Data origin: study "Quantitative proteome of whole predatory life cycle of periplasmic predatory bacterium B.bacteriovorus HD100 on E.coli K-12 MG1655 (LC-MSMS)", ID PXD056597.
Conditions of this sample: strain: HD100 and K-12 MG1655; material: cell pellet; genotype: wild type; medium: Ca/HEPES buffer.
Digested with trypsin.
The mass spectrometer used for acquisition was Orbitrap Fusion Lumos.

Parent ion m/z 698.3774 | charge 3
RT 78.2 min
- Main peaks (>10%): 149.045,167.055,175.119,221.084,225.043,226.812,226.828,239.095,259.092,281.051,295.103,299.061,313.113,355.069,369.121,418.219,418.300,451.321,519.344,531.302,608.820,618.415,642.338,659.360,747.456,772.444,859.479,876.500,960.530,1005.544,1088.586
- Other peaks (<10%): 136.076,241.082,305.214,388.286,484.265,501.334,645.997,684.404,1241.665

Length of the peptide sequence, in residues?
A total of 15 residues.

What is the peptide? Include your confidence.
(+304.21)-LTVEEEQTSLQLGWR
Chance of being right: 0.99

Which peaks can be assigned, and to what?
175.119 -> y1 | 305.214 -> intact tag | 418.219 -> y3 | 418.300 -> b1 | 501.334 -> b2-H2O | 519.344 -> b2 | 531.302 -> y4 | 618.415 -> b3 | 642.338 -> y5-NH3 | 659.360 -> y5 | 747.456 -> b4 | 772.444 -> y6 | 859.479 -> y7 | 876.500 -> b5 | 960.530 -> y8 | 1005.544 -> b6 | 1088.586 -> y9

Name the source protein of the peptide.
Outer membrane protein beta-barrel domain-containing protein (Bd3226, Q6MID6), residues 288 to 302.

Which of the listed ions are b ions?
b1, b2, b3, b4, b5 and b6.

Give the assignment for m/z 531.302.
The peak at m/z 531.302 belongs to y4, i.e. the last 4 residues (LGWR), charge 1+.

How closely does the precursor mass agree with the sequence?
Using the theoretical m/z of 698.3781, one obtains an error of -1.0 ppm.